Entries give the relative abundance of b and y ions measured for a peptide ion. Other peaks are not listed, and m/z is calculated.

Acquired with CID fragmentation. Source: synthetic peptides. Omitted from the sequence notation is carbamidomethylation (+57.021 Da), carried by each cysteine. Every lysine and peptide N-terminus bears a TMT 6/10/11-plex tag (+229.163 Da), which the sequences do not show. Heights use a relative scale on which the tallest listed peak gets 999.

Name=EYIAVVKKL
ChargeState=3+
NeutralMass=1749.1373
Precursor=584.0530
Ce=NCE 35
696.473[999] = y8(2+);558.399[440] = y6(2+);614.941[410] = y7(2+);522.276[360] = b2
473.347[340] = y4(2+);359.213[300] = b1;635.360[240] = b3;706.397[230] = b4
805.466[220] = b5;631.400[200] = b7(2+);423.812[190] = y3(2+);522.881[180] = y5(2+)
489.360[170] = y2;904.534[130] = b6;846.618[120] = y3;945.686[100] = y4
1044.755[50] = y5;1115.792[40] = y6

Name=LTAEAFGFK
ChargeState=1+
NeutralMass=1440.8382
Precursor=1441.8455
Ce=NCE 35
1066.577[999] = b8;798.471[979] = y5;1099.599[969] = y8;919.509[959] = b7
862.487[919] = b6;644.382[889] = b4;715.419[889] = b5;580.366[709] = y3
727.434[669] = y4;998.551[410] = y7;927.514[350] = y6;523.344[190] = y2
515.339[170] = b3;444.302[100] = b2

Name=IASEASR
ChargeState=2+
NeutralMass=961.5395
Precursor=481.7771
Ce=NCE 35
630.366[999] = b4;333.188[779] = y3;620.300[569] = y6;701.403[390] = b5
788.435[380] = b6;175.119[270] = y1;343.254[240] = b1;414.291[190] = b2
501.323[170] = b3;462.231[130] = y4;549.263[130] = y5;262.151[30] = y2
231.619[20] = y4(2+)

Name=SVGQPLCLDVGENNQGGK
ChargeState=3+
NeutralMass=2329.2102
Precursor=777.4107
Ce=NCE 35
601.351[999] = b4;490.319[729] = y3;1032.527[460] = y8;516.767[320] = y8(2+)
811.488[320] = b6;1298.698[320] = b10;473.292[270] = b3;618.377[270] = y4
865.441[250] = y14(2+);732.420[230] = y5;846.463[230] = y6;1199.629[230] = b9
760.372[220] = y12(2+);929.470[220] = y15(2+);376.276[210] = y1;433.297[200] = y2
971.518[200] = b7;1084.602[170] = b8;566.301[130] = y9(2+);698.403[110] = b5
680.357[100] = y11(2+);623.815[80] = y10(2+);975.506[80] = y7;416.271[60] = b2
488.256[60] = y7(2+);423.735[50] = y6(2+);957.981[50] = y16(2+);1131.596[50] = y9
1355.719[50] = b11;1484.762[50] = b12;366.714[40] = y5(2+);1246.623[40] = y10
317.202[30] = b1;1007.515[20] = y17(2+);1359.707[20] = y11;1598.805[20] = b13
816.914[10] = y13(2+)

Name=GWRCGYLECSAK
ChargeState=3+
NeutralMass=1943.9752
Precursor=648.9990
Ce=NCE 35
626.311[999] = b8(2+);694.376[896] = y4;534.345[620] = y3;376.276[482] = y1
447.313[413] = y2;823.418[413] = y5;561.789[379] = b7(2+);505.247[276] = b6(2+)
829.903[241] = y11(2+);706.326[207] = b9(2+);785.361[207] = b11(2+);736.863[172] = y10(2+)
749.842[172] = b10(2+);423.716[138] = b5(2+);629.372[138] = b3;473.271[103] = b2
936.502[103] = y6;1009.488[103] = b6;315.190[69] = b3(2+);550.286[69] = y7(2+)
578.797[69] = y8(2+);1122.572[69] = b7;1156.587[69] = y8;1251.614[69] = b8
347.691[34] = y4(2+);658.812[34] = y9(2+);1316.618[34] = y9

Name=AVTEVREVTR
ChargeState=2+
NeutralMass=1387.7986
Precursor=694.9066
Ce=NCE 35
630.366[999] = b4;759.447[687] = y6;1214.694[531] = b9;607.851[500] = b9(2+)
375.235[468] = y3;1014.578[406] = b7;504.278[250] = y4;301.207[219] = b1
400.276[187] = b2;885.536[187] = b6;557.327[125] = b8(2+);729.434[125] = b5
989.537[125] = y8;501.323[94] = b3;507.793[94] = b7(2+);1088.606[94] = y9
443.271[62] = b6(2+);495.272[62] = y8(2+);544.807[62] = y9(2+);660.379[62] = y5
1113.646[62] = b8;444.749[31] = y7(2+);888.490[31] = y7